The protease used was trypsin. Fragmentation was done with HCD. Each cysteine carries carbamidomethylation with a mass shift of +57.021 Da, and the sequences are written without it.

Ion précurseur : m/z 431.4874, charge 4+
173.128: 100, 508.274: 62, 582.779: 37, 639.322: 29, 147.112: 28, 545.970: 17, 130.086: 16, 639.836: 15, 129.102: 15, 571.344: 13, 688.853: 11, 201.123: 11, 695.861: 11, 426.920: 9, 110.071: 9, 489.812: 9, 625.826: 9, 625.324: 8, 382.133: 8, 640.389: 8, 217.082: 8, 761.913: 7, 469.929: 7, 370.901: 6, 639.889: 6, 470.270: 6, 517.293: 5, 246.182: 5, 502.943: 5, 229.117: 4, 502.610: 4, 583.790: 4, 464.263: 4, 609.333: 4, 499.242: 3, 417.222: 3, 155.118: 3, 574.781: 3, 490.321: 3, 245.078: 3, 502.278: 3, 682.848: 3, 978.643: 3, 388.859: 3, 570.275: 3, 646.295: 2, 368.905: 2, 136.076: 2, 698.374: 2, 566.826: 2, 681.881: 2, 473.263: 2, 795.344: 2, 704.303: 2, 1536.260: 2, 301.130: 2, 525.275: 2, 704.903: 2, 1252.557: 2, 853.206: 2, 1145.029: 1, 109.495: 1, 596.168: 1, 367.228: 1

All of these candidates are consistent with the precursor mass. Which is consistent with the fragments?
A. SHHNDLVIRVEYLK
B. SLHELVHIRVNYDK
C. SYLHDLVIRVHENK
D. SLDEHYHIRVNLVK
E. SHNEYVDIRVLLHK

Answer: D (SLDEHYHIRVNLVK). Per candidate, the matched b and y ions number 3 for A, 5 for B, 2 for C, 12 for D and 2 for E.

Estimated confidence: 0.99
Fragment ions:
110.071 → H immonium
129.102 → y1-H2O
130.086 → y1-NH3
136.076 → Y immonium
147.112 → y1
173.128 → a2
201.123 → b2
217.082 → internal DE-CO
229.117 → internal LD
245.078 → internal DE
246.182 → y2
301.130 → internal HY
382.133 → internal DEH
426.920 → y10+++
469.929 → y11+++
489.812 → y8++
508.274 → y12+++
545.970 → y13+++
571.344 → y9++
625.826 → b10++
682.848 → b11++
761.913 → y12++